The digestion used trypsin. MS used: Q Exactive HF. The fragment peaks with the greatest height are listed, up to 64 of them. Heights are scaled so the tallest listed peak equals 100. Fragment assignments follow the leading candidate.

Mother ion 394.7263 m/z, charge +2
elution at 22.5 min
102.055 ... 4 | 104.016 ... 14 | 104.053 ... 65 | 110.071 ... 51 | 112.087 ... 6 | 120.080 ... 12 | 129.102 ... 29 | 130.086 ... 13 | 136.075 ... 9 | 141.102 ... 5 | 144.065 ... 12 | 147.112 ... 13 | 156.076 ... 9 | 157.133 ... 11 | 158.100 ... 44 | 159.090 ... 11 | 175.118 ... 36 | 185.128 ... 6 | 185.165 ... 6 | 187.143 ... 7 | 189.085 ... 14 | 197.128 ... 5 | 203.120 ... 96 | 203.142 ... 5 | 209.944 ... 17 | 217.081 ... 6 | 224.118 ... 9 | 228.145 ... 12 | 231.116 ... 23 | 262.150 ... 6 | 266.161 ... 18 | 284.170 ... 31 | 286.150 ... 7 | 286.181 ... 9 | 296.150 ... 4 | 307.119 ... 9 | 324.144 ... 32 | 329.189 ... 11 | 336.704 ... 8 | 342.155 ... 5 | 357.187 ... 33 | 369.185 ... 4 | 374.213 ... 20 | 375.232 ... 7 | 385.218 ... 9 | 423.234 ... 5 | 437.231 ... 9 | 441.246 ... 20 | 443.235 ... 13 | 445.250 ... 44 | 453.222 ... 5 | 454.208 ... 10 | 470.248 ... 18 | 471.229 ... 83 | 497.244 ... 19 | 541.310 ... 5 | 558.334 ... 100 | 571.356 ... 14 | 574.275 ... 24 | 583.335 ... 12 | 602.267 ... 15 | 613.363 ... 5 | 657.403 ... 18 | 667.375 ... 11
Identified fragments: y1 = 175.118, y3 = 374.213, y4 = 445.250, y5 = 558.334, b2 = 231.116, y2-NH3 = 286.150, y3-NH3 = 357.187, y5-NH3 = 541.310, a2 = 203.120, M immonium = 104.053, R-NH3 immonium = 112.087
Peptide call: VMLAAQR
Chance of being right: 85%
Mods: none
Monoisotopic mass: 787.4374 Da
Intensity explained: 37%
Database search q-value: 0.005
Precursor neutral mass: 787.438 Da
Order taken from the database: V1-M2, A5-Q6
Another precursor seems to contribute: RAENMLWHK, charge 3, m/z 395.54; its peaks: y1 = 147.112, b2 = 228.145, y2 = 284.170, y3 = 470.248, b4 = 471.229, y4 = 583.335, b5 = 602.267